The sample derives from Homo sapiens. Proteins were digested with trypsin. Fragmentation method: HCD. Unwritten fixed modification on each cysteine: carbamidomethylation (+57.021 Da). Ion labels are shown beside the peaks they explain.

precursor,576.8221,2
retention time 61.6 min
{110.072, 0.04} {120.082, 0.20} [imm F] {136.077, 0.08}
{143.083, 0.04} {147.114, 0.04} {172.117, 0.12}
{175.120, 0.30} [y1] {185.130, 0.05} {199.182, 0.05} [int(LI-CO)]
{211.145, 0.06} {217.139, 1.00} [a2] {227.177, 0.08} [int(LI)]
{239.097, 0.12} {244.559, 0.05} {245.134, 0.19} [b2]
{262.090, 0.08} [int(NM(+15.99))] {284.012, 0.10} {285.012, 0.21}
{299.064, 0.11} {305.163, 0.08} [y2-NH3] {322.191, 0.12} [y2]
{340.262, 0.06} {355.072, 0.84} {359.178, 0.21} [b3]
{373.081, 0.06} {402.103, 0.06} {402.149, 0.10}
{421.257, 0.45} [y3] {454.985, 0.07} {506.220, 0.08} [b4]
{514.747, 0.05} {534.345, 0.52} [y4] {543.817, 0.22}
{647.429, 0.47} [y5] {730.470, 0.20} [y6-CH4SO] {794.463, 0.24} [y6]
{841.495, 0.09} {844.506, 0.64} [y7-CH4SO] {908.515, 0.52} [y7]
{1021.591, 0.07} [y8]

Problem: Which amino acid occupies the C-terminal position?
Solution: Residue: arginine (R).

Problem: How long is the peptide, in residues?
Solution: The peptide is 9 residues long.

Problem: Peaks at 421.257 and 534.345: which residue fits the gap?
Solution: Between the peaks lies a gap of 113.088, matching leucine or isoleucine (L/I), for which the residue mass is 113.084.

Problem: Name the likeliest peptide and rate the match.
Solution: {"MLNM(+15.99)LIVFR": "near certain, 99%"}

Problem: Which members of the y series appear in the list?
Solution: y1, y2, y3, y4, y5, y6, y7 and y8.

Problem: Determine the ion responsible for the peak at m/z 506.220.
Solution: The signal at m/z 506.220 is annotated b4: the first 4 residues (MLNM), charge 1+.